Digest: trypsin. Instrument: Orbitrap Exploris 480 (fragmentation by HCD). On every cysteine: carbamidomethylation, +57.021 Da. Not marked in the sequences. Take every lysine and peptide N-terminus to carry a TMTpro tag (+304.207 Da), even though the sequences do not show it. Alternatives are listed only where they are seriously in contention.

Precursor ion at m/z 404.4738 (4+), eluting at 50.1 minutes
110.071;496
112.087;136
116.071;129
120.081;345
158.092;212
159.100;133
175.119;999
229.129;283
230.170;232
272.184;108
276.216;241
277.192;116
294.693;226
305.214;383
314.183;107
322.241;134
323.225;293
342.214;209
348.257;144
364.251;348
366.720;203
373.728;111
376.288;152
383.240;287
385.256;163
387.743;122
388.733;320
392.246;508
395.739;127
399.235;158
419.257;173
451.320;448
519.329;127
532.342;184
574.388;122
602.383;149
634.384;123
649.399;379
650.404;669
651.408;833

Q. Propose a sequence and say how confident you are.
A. {"NESSFASHK": 0.98}

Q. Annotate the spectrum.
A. imm H 110.071 | imm F 120.081 | y2++ 294.693 | tag ion 305.214 | y4++ 373.728 | b1+ 419.257 | y1+ 451.320

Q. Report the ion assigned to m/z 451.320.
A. m/z 451.320: y1+, the last residue (K), charge 1+.

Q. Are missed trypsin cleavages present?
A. Count: 0.

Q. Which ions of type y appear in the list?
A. y1, y2 and y4.